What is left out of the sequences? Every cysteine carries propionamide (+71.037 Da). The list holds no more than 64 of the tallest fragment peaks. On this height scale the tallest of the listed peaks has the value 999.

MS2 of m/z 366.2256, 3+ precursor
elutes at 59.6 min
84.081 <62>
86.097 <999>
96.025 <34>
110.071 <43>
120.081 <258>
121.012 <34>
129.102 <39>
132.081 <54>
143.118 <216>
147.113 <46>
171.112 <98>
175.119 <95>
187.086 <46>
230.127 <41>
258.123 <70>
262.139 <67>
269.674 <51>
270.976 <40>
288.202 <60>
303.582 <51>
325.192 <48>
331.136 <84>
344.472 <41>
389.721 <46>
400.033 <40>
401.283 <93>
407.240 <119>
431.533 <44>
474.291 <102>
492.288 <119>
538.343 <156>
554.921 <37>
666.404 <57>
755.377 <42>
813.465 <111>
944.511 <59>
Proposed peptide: IGIFQHIIR
Posterior probability: 99%
Other possibilities: none
PTMs: none
Elemental formula: C52H85N15O11
Monoisotopic mass: 1095.6553 Da
Precursor mass error: -0.3 ppm
Intensity explained: 70%
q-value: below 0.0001
Taxon: Bos taurus
Measured neutral mass: 1095.655 Da
Stretches of unproven order: none
Explained peaks: [(86.097, "imm L/I"), (120.081, "imm F"), (143.118, "a2"), (538.343, "y4"), (492.288, "y8^2"), (407.240, "y6^2"), (813.465, "y6"), (171.112, "b2"), (175.119, "y1"), (401.283, "y3"), (288.202, "y2"), (666.404, "y5"), (269.674, "y4^2"), (325.192, "y5-17^2"), (110.071, "imm H")]

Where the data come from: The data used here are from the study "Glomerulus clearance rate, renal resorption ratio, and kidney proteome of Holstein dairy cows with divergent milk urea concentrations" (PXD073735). Species of origin: Bos taurus. Sample details: strain: German Holstein; material: kidney cortex and medulla; medium: total mixed ration, 15% crude protein. The protease used was trypsin. Acquired on Q Exactive HF.